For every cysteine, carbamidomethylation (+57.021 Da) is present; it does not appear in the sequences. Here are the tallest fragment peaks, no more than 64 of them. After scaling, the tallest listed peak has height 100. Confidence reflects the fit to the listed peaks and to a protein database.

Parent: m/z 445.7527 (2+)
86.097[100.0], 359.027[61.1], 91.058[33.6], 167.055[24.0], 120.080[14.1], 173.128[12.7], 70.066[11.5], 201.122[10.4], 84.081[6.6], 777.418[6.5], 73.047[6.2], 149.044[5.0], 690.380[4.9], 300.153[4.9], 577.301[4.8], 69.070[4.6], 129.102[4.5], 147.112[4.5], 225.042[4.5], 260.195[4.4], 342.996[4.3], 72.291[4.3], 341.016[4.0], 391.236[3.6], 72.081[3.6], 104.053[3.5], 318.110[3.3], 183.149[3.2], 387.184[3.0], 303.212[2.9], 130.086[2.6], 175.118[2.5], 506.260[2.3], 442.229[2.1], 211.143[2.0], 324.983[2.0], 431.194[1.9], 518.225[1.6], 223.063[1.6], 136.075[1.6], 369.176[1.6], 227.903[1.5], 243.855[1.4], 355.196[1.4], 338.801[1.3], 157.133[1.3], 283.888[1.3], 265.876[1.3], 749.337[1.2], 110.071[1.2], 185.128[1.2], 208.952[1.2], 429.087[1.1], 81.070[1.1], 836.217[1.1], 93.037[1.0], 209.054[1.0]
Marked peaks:
mz,ion
147.112,y1
260.195,y2
391.236,y3
506.260,y4
577.301,y5
690.380,y6
777.418,y7
201.122,b2
129.102,y1-H2O
130.086,y1-NH3
173.128,a2
300.153,internal LAD
318.110,internal ADM
387.184,internal SLAD
431.194,internal LADM
84.081,imm(K-NH3)
86.097,imm(L/I)
104.053,imm(M)
Peptide call: ISLADMLK (prob. 99%)
Modifications: none
Error: -3.9 ppm
Explained intensity: 45%
Bonds covered: 7 of 7
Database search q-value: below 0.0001
Source protein: J domain-containing protein (NITMOv2_2097, A0A0K2GCD5)
Species: Nitrospira moscoviensis
Order not shown by the fragments: none

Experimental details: Species of origin: Nitrospira moscoviensis. Conditions of this sample: run type: fraction series; strain: M-1; genome: NZ_CP011801.1; material: cells; medium: NOB mineral salts medium with nitrite; setting: membrane bioreactor, steady state; extract: soluble protein fraction, high pH reversed-phase fractionated; fraction: high pH fraction 6. Enzymatic digestion was performed using trypsin. Source instrument: Q Exactive.